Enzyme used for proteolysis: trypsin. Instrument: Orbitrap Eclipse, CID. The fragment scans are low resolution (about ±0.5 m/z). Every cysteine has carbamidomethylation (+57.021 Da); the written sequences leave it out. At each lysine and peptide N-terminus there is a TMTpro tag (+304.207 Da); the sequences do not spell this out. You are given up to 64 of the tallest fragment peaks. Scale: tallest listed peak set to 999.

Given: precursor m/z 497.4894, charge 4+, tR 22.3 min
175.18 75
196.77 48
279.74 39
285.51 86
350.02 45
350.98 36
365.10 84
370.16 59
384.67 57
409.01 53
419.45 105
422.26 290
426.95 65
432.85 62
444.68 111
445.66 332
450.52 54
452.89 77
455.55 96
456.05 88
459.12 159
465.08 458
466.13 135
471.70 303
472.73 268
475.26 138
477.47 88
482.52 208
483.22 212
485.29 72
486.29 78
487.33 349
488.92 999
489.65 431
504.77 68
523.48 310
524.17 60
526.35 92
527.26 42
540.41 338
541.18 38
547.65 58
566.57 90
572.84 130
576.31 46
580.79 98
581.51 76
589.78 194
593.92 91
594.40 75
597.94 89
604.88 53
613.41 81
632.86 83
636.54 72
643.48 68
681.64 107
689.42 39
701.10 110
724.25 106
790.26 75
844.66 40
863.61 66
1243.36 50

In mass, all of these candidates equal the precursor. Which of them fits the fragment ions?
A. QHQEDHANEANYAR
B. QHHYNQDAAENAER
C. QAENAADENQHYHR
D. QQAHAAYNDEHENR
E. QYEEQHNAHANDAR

The peptide is QHQEDHANEANYAR (A).

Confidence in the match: firm
Annotation:
175.18  y(1)
419.45  y(7)²⁺
422.26  b(8)³⁺
471.70  b(5)²⁺
488.92  b(10)³⁺
523.48  y(9)²⁺ or y(4)
540.41  b(6)²⁺
580.79  y(10)²⁺
594.40  y(5)
632.86  b(8)²⁺
724.25  b(10)-H2O²⁺ or b(10)-NH3²⁺